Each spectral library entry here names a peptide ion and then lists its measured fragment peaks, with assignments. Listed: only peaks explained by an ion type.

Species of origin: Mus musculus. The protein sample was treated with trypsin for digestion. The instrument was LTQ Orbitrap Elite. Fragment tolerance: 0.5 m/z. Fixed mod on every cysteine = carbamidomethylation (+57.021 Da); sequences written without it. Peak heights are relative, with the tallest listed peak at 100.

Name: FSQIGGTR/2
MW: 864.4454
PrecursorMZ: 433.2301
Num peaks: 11
158.10 7 y1-NH3
207.09 5 a2
235.11 4 b2
252.20 4 y5^2+
316.30 9 y6^2+
390.19 31 y4
424.33 100 precursor-H2O^2+
476.21 11 b4
503.27 16 y5
614.31 5 y6-NH3
631.30 11 y6
Confidence: secure